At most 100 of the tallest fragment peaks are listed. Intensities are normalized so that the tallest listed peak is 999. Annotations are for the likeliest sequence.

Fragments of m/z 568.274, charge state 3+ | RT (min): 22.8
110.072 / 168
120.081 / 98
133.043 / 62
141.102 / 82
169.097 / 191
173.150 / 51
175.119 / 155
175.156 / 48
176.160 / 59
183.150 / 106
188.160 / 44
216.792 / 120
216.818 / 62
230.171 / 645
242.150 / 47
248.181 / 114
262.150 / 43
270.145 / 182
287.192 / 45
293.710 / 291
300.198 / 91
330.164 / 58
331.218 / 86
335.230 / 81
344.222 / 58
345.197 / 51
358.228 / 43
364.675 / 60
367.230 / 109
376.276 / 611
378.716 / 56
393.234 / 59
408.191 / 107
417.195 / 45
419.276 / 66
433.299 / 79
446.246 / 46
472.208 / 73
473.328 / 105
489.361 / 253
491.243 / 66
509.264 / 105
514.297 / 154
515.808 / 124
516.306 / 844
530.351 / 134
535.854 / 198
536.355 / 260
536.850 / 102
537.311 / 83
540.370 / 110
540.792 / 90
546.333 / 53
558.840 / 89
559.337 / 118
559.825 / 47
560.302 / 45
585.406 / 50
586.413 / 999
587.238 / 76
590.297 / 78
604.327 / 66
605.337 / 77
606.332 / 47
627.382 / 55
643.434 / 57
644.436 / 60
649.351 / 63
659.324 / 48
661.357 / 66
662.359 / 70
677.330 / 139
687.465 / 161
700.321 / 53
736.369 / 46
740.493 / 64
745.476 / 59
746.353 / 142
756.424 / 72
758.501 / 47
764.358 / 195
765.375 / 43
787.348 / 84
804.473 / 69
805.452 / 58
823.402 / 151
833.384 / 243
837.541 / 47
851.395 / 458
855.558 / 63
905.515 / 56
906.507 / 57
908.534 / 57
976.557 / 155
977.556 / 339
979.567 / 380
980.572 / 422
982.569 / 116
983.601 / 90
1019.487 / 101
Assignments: 175.119 = y1 | 472.208 = y3 | 587.238 = y4 | 700.321 = y5 | 787.348 = y6 | 367.230 = b1 | 514.297 = b2 | 627.382 = b3 | 756.424 = b4 | 378.716 = b4++ | 110.072 = imm(H) | 120.081 = imm(F) | 133.043 = imm(C(cam)) | 230.171 = intact tag
Plausible peptides:
#1 (tmt)-HFIEC(cam)SLDC(cam)HR	fairly confident, 90%
PTMs: a TMT 6/10/11-plex tag on the N-terminus, carbamidomethylation on C5 and carbamidomethylation on C9
Backbone bonds with an ion: 9 of 10
Species: Rattus norvegicus
Observed mass: 1701.800 Da
Order not fixed by the main ion series: C9-H10

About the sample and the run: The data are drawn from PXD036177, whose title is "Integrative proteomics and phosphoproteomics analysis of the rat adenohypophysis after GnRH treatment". Source species: Rattus norvegicus. Sample conditions: material: adenohypophysis; multiplexed conditions: negative control and GnRH (gonadorelin) treated. Protein cleavage by trypsin. Spectra were acquired by HCD fragmentation; the instrument was Q Exactive HF.